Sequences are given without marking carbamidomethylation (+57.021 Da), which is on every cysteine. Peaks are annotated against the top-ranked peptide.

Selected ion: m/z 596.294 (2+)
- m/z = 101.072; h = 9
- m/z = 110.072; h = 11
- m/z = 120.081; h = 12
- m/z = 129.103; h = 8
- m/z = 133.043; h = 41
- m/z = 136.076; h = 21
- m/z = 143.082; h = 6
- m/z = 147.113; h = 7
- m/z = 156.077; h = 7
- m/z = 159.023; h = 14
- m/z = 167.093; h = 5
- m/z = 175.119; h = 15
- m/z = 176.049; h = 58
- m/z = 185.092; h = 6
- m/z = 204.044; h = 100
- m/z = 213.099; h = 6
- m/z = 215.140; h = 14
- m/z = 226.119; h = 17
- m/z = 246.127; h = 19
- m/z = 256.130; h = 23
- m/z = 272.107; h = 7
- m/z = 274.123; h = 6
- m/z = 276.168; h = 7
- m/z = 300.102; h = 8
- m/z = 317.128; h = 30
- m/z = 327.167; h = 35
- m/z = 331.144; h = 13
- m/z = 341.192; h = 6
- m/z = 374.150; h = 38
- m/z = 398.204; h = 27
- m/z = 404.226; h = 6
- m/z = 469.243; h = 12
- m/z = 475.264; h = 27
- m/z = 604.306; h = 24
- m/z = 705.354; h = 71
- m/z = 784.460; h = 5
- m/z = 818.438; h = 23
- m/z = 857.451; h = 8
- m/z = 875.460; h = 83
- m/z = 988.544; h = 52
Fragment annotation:
immonium Q	101.072
immonium C(cam)	133.043
y1	175.119
a1	176.049
b1	204.044
int. LT	215.140
y2	276.168
b2	317.128
b3	374.150
y3	404.226
y4	475.264
y5	604.306
y6	705.354
y7	818.438
y8-H2O	857.451
y8	875.460
y9	988.544
Sequences that fit:
- (carb)-CLGLTEAQTR (very strong)
Mods: carbamylation on the N-terminus | Protein match: Carbamoyl-phosphate synthase [ammonia], mitochondrial (CPS1, P31327) | Position in protein: 920-929 | Organism: Homo sapiens | Observed mass: 1190.573 Da

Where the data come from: Source species: Homo sapiens. Conditions of this sample: material: liver tissue; method: LC-MS/MS, Q Exactive HF. The peptides result from digestion with trypsin. Precursor fragmentation: HCD.